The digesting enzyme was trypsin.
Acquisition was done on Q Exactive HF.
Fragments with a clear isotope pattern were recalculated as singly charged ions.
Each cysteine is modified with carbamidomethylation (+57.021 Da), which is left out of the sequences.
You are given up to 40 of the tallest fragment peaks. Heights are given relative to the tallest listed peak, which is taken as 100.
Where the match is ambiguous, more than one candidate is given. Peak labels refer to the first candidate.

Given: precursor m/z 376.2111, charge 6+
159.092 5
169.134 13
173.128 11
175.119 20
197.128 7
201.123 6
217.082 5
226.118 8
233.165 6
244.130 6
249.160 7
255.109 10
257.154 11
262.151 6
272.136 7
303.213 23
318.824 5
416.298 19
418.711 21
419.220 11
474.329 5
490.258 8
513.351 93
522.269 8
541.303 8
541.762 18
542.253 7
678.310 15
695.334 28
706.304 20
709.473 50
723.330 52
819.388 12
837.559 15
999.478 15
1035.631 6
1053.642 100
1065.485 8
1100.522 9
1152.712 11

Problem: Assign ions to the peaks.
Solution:
175.119,y1 +R
303.213,y2 +K
416.298,y3 +I
513.351,y4 +P
709.473,y6 +PV
837.559,y7 +K
1053.642,y9 +TD
1152.712,y10 +V
272.136,b2 +DR
723.330,b5 +QWH
418.711,b6 2+ +L
999.478,b7 +Y
1100.522,b8 +T
1035.631,y9-H2O
255.109,b2-NH3
706.304,b5-NH3
819.388,b6-NH3
541.762,b8-H2O 2+
542.253,b8-NH3 2+
695.334,a5
169.134,internal-PV-CO
173.128,internal-TV-CO
197.128,internal-PV
201.123,internal-TV
217.082,internal-TD
244.130,internal-DK
159.092,Imm-W

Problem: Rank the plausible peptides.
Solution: DRQWHLYTVTDKPVPIKR
Assignment confidence: secure, 99%

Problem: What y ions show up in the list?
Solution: y1, y2, y3, y4, y6, y7, y9 and y10.

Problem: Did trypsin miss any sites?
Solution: n = 2; after R2 and K17.